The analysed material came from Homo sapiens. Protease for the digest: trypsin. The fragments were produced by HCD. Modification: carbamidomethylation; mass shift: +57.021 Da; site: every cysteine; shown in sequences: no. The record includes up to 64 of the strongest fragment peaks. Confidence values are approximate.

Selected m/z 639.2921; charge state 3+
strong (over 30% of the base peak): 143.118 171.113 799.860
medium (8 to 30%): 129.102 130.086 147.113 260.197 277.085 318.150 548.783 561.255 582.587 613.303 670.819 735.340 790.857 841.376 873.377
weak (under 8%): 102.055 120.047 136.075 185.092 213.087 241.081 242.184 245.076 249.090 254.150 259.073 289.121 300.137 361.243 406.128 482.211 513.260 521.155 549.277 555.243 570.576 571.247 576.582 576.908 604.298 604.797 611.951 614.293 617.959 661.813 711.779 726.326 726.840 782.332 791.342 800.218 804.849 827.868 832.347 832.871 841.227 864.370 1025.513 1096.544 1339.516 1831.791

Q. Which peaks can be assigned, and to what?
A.
E immonium: 102.055
y1-H2O: 129.102
y1-NH3: 130.086
Y immonium: 136.075
a2: 143.118
y1: 147.113
b2: 171.113
y2-H2O: 242.184
internal-ED: 245.076
internal-M(ox)E-CO: 249.090
b3-CH4SO: 254.150
internal-M(ox)E-H2O: 259.073
y2: 260.197
internal-M(ox)E: 277.085
b3-H2O: 300.137
b3: 318.150
y3: 361.243
internal-M(ox)EE: 406.128
y8++: 513.260
internal-M(ox)EED: 521.155
y9++: 548.783
internal-RQYT: 549.277
y14+++: 582.587
y10-H2O++: 604.298
y10-NH3++: 604.797
y10++: 613.303
prec-CH4SO+++: 617.959
y11-H2O++: 661.813
y11++: 670.819
y12-H2O++: 726.326
y12++: 735.340
y13-H2O++: 790.857
y13-NH3++: 791.342
y13++: 799.860
y14-CH4SO++: 841.376
y14-H2O++: 864.370
y14++: 873.377
y8: 1025.513
y9: 1096.544

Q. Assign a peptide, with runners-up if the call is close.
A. GIM(ox)EEDEACGRQYTLK (0.99)